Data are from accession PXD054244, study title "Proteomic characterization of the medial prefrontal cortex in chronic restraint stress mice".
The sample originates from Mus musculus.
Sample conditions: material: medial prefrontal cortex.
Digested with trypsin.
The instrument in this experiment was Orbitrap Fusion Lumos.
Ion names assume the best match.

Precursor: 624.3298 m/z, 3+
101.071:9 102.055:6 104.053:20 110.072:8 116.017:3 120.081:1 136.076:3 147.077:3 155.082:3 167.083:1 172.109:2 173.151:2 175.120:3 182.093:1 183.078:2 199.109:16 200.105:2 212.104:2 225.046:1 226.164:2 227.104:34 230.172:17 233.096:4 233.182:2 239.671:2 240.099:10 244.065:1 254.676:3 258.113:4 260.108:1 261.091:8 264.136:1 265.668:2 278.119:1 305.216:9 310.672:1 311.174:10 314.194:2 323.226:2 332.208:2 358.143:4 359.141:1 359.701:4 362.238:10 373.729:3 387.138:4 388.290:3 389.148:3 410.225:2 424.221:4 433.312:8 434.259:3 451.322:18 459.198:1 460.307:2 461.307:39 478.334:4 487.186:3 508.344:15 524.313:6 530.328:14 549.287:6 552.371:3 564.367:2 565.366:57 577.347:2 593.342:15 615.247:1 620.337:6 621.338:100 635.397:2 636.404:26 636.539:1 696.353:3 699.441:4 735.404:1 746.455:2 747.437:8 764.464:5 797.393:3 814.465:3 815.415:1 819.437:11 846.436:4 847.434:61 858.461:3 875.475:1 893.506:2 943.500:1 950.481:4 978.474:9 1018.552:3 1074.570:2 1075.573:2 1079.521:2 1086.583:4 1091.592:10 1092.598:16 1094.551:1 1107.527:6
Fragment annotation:
621.338  b3
847.434  b5
565.366  y3
461.307  b2
227.104  internal PE
636.404  y4
104.053  immonium M
451.322  y1
199.109  internal PE-CO
508.344  y2
593.342  a3
819.437  a5
362.238  b1
305.216  intact tag
101.071  immonium Q
978.474  b6
747.437  y5-NH3
261.091  internal EM
433.312  a2
1107.527  b7
102.055  immonium E
764.464  y5
358.143  internal PEM
233.096  internal EM-CO
387.138  internal C(cam)PE
950.481  a6
487.186  internal PEME
389.148  internal MEQ
254.676  y2++
172.109  internal QA-CO
200.105  internal QA
893.506  y6
226.164  y1++
1079.521  a7
615.247  internal PEMEQ
260.108  internal VC(cam)
Candidate: (tmtpro)-GVC(cam)PEMEQAGGK(tmtpro) (0.99)
Modified residues: a TMTpro tag on the N-terminus, carbamidomethylation on C3 and a TMTpro tag on K12 | Chemical formula: C66[13C]14H133N17[15N]4O25S2 | Cleavages seen: 10 of 11 | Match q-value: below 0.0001 | From protein: Metabotropic glutamate receptor 7 (Grm7, Q68ED2) | Measured neutral mass: 1869.968 Da